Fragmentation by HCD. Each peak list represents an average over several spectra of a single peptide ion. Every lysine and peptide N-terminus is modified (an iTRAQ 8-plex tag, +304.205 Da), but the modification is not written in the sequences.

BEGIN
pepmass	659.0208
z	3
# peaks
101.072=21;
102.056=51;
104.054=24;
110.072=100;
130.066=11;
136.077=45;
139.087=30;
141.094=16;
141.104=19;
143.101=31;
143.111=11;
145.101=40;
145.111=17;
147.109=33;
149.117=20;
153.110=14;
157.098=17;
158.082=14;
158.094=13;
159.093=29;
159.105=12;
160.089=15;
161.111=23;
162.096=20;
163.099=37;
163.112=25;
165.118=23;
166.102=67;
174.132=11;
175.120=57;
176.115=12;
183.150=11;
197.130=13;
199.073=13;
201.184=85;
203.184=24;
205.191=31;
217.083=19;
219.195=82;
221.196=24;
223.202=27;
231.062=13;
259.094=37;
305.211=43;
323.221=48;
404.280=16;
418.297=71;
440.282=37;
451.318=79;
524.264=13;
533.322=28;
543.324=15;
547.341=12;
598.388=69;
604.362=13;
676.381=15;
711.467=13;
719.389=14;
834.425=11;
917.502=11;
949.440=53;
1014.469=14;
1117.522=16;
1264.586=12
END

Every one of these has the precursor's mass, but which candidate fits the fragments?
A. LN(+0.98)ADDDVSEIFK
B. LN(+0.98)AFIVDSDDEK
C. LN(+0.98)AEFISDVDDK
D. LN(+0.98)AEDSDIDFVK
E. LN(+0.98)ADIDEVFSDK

The answer is A, LN(+0.98)ADDDVSEIFK.

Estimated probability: 0.99
Interpreted peaks: Imm-E = 102.06; intact tag = 305.21; b(1) = 418.30; y(1) = 451.32; b(2) = 533.32; y(2) = 598.39; b(3) = 604.36; y(3) = 711.47; b(4) = 719.39; b(6) = 949.44; b(8)-18 = 1117.52; b(9) = 1264.59